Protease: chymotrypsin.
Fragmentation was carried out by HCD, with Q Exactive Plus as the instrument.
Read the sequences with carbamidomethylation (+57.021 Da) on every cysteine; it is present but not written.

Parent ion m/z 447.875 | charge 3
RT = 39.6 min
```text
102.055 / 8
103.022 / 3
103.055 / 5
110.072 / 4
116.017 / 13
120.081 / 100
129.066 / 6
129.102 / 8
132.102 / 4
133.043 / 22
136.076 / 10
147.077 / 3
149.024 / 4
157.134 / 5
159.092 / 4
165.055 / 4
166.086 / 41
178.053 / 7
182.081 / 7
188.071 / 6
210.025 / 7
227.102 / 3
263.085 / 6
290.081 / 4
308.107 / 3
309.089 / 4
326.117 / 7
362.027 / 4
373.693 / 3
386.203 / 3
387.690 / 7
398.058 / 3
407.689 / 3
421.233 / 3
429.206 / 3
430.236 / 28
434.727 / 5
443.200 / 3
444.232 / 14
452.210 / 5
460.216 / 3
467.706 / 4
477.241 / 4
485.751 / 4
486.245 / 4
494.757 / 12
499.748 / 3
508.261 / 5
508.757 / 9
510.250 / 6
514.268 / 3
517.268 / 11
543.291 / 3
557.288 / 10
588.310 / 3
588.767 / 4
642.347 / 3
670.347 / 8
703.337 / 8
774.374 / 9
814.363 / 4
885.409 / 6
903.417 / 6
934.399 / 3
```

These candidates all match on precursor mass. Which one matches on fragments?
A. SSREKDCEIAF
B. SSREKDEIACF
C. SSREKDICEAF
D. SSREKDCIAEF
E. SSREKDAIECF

(E)

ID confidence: almost certain
Identified fragments: imm(F) (120.08), y1 (166.09), imm(C(cam)) (133.04), b8^2 (444.23), b7 (774.37), b9^2 (508.76), b6 (703.34), imm(E) (102.06), b7^2 (387.69), y2 (326.12), int(EC) (290.08), b10^2 (588.77), b5 (588.31), y2-H2O (308.11), b9-H2O^2 (499.75), b4 (460.22), a2 (147.08)